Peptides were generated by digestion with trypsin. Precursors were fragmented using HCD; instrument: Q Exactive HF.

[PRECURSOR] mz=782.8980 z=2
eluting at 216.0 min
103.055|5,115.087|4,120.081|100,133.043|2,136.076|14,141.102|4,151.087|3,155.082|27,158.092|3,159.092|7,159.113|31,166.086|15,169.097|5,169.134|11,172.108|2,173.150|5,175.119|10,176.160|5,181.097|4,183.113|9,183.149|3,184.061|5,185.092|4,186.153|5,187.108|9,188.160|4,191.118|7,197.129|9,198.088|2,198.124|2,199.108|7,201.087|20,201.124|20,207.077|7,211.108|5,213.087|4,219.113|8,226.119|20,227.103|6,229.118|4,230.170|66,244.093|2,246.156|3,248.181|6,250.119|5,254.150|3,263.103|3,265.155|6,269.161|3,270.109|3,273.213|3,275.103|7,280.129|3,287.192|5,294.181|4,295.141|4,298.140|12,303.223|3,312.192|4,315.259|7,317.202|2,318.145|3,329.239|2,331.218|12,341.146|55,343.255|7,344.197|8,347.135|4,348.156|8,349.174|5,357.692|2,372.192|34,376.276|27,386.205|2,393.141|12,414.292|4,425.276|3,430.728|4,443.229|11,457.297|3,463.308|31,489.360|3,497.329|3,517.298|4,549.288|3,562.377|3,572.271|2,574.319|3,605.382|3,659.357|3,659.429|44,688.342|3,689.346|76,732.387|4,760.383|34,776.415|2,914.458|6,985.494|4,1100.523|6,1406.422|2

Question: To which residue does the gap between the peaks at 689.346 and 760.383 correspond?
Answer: The difference is 71.037, which corresponds to alanine (A), residue mass 71.037.

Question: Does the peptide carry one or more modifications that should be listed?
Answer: Yes. Mods: a TMT 6/10/11-plex tag on the N-terminus.

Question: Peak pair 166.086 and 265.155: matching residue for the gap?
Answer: The step is 99.069; valine (V) has residue mass 99.068 and matches it.

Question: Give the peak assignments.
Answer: 166.086 = y1 +F | 265.155 = y2 +V | 331.218 = b1 +(+229.16)-T | 517.298 = b2 +W | 574.319 = b3 +G | 689.346 = b4 +D | 760.383 = b5 +A | 914.458 = b7 +PG | 985.494 = b8 +A | 1100.523 = b9 +D | 303.223 = a1 | 732.387 = a5 | 226.119 = internal APG | 244.093 = internal GDA | 341.146 = internal GDAP | 120.081 = imm(F) | 159.092 = imm(W) | 230.170 = whole tag

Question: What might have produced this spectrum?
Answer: {"(+229.16)-TWGDAPGADLSVF": 0.99}